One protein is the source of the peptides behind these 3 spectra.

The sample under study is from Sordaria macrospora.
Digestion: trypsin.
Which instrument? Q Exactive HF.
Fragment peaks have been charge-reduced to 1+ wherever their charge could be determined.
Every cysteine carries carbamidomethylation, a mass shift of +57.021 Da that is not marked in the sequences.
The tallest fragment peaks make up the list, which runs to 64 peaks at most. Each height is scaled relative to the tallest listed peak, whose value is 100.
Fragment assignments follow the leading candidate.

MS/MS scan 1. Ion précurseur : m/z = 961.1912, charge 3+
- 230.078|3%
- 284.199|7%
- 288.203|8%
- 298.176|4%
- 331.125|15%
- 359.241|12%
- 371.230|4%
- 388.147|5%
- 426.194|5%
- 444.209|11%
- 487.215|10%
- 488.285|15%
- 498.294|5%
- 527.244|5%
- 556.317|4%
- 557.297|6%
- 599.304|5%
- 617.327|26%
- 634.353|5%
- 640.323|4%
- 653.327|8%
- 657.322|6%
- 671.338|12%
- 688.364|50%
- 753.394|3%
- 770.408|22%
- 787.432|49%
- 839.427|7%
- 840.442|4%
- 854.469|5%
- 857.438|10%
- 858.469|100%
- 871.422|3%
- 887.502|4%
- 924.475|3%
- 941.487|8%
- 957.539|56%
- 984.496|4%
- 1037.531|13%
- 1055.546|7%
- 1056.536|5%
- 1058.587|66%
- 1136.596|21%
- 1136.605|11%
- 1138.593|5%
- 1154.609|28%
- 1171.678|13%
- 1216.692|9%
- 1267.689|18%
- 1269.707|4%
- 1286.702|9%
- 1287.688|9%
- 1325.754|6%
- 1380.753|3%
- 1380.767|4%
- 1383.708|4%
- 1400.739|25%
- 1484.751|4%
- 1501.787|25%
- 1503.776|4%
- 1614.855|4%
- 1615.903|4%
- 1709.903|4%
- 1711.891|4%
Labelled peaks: 288.203 is y(2); 359.241 is y(3); 488.285 is y(4); 617.327 is y(5); 688.364 is y(6); 787.432 is y(7); 858.469 is y(8); 957.539 is y(9); 1058.587 is y(10); 1171.678 is y(11); 1286.702 is y(12); 1400.739 is y(13); 1501.787 is y(14); 284.199 is b(3); 371.230 is b(4); 556.317 is b(6); 671.338 is b(7); 770.408 is b(8); 857.438 is b(9); 1055.546 is b(11); 1154.609 is b(12); 1267.689 is b(13); 1380.767 is b(14); 1383.708 is y(13)-NH3; 1484.751 is y(14)-NH3; 653.327 is b(7)-H2O; 839.427 is b(9)-H2O; 1037.531 is b(11)-H2O; 1136.596 is b(12)-H2O; 230.078 is int ND; 298.176 is int PTV; 331.125 is int TND; 388.147 is int SGQD; 444.209 is int LTND
What it could be:
  IAVSGQDVSPTVLLTNDLTVAVAEEAIR (confidence 99%)

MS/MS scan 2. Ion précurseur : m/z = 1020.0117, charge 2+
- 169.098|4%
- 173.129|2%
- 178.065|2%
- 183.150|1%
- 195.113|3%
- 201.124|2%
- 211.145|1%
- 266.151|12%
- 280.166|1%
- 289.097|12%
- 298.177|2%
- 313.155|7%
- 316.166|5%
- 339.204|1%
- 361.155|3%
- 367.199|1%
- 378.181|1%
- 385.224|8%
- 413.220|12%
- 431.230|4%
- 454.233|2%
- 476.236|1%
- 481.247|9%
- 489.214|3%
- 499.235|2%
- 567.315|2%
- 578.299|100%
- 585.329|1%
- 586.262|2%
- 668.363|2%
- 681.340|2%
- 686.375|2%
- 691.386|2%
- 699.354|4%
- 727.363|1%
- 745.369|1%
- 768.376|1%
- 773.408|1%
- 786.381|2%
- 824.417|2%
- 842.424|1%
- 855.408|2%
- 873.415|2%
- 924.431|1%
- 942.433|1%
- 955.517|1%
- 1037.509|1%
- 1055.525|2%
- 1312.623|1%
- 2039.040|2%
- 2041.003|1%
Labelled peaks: 313.155 is y(2); 481.247 is y(4); 578.299 is y(5); 691.386 is y(6); 201.124 is b(2); 361.155 is b(3); 489.214 is b(4); 586.262 is b(5); 699.354 is b(6); 786.381 is b(7); 873.415 is b(8); 681.340 is b(6)-H2O; 768.376 is b(7)-H2O; 855.408 is b(8)-H2O; 942.433 is b(9)-H2O; 1055.525 is b(10)-H2O; 173.129 is a(2); 169.098 is int PA; 183.150 is int PI-CO; 195.113 is int PP; 211.145 is int PI; 266.151 is int PPA; 280.166 is int PIS-H2O; 289.097 is int CQ; 298.177 is int PIS; 316.166 is int PAF; 339.204 is int QPI; 413.220 is int PPAF; 499.235 is int ICQP; 585.329 is int PISSSI
What it could be:
  SICQPISSSITSSLPPAFF (confidence 99%)

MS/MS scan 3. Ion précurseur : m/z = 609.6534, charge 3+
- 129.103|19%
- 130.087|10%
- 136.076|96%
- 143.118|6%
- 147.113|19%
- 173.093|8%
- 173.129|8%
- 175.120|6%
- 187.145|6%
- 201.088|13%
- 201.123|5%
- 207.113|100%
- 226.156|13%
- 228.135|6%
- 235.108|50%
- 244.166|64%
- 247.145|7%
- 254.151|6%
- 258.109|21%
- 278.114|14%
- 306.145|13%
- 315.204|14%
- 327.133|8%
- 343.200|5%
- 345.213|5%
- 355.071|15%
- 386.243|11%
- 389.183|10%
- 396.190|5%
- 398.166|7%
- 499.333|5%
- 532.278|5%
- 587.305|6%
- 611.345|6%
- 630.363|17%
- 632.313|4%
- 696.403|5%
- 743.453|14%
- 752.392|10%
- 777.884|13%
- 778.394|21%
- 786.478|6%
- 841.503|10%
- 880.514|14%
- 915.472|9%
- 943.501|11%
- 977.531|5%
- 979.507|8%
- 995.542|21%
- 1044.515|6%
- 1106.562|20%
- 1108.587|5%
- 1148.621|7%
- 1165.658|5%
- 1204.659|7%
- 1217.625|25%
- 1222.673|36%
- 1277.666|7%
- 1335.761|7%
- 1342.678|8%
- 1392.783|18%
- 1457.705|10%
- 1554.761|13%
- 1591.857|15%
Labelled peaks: 147.113 is y(1); 244.166 is y(2); 315.204 is y(3); 386.243 is y(4); 499.333 is y(5); 630.363 is y(6); 743.453 is y(7); 880.514 is y(8); 995.542 is y(9); 1165.658 is y(11); 1222.673 is y(12); 1335.761 is y(13); 1392.783 is y(14); 235.108 is b(2); 306.145 is b(3); 129.103 is y(1)-H2O; 130.087 is y(1)-NH3; 226.156 is y(2)-H2O; 1148.621 is y(11)-NH3; 752.392 is y(15)-H2O++; 207.113 is a(2); 173.093 is int AE-CO; 201.088 is int AE; 228.135 is int GLG; 258.109 is int AEG; 136.076 is Imm-Y
What it could be:
  AYAEGLGGLN[Deamidated]HIMIAAPK (confidence 99%)

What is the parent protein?
Uncharacterized protein (SMACR_06411, A0A8S8ZEP7).

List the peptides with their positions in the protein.
IAVSGQDVSPTVLLTNDLTVAVAEEAIR (90-117), SICQPISSSITSSLPPAFF (189-207), AYAEGLGGLNHIMIAAPK (229-246).

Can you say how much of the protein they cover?
That is 65 of 356 residues, so 18%.